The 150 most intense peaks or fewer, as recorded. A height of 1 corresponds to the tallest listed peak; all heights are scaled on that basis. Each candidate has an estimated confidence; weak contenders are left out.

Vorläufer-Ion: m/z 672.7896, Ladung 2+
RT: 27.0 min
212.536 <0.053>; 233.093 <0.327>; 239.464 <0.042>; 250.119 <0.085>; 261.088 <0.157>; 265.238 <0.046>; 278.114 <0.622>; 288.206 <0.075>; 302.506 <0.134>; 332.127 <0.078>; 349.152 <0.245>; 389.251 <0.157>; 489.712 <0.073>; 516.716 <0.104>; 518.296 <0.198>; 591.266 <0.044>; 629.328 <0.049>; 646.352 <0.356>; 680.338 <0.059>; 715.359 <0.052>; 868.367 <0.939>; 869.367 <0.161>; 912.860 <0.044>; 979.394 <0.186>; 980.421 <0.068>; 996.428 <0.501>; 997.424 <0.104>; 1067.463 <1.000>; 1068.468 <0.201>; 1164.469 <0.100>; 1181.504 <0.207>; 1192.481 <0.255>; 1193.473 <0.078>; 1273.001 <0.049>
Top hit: YNAQC(cys)QETIR
Estimated confidence: 90%
PTMs: cysteinylation on C5
Theoretical neutral mass: 1343.5598 Da
Precursor error: +3.6 ppm
Matched intensity: 80%
Bond coverage: 8 of 9
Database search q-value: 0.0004
Neutral mass: 1343.565 Da
Stretches of unproven order: I9-R10
Marked peaks:
- a2, 250.119
- b2-NH3, 261.088
- b2, 278.114
- y2, 288.206
- b3-NH3, 332.127
- b3, 349.152
- y3, 389.251
- y7-H2O²⁺, 489.712
- y4, 518.296
- y5-NH3, 629.328
- y5, 646.352
- y6, 868.367
- y6 isotope, 869.367
- y7-NH3, 979.394
- y7, 996.428
- y7 isotope, 997.424
- y8, 1067.463
- y8 isotope, 1068.468
- y9-NH3, 1164.469
- y9, 1181.504

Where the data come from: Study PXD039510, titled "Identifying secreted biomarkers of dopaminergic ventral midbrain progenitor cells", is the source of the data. The sample was prepared from Homo sapiens. The sample: method: label-free LC-MS/MS, Q Exactive HF-X. Protein cleavage by trypsin. Precursor fragmentation: HCD.